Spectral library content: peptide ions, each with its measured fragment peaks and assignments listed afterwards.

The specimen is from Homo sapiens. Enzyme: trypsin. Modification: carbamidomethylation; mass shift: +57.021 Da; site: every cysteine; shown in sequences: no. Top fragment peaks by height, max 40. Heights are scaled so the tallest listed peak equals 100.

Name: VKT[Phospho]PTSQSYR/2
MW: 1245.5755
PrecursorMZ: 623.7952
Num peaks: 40
250.162 5
322.161 4
373.220 6
461.230 9
481.209 3
508.201 3
525.269 4 y9-H3PO4++
531.699 2
534.286 4
553.264 3
565.742 8 y9-NH3++
565.763 4
565.805 5
574.253 11
574.291 5
574.739 10
574.805 9 parent-H3PO4++
575.013 4
591.256 5
591.638 7
602.249 4
604.286 4
614.244 5
614.814 5
617.258 5
627.207 5
640.303 3 y5
703.321 4
838.404 25 y7
838.445 4
921.433 5 y8-H3PO4
921.504 3
922.441 7
939.481 2
939.515 4
979.503 2
1019.417 4 y8
1063.445 3
1147.544 20
1246.584 100 parent
Posterior probability: 0.99

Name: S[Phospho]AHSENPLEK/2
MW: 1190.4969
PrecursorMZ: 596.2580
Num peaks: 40
256.095 3
271.115 3
401.559 3
402.167 3
411.162 4
414.165 3
416.118 4
423.162 3
424.128 3
442.278 3
451.163 3
468.239 3 y8-H2O++
483.681 3
486.295 3 y4
488.284 3
495.253 3
498.270 3
522.219 3
524.706 3
537.745 3
546.671 6
547.797 3
548.284 3
551.268 4
565.270 3
574.277 3
586.725 3
608.256 3
630.364 4
706.285 3
729.380 3 y6
790.393 5
791.390 7
816.413 8 y7
818.379 5 b8-H3PO4
824.498 3
918.453 6
953.468 18 y8
1093.532 100
1093.609 9
Posterior probability: 0.99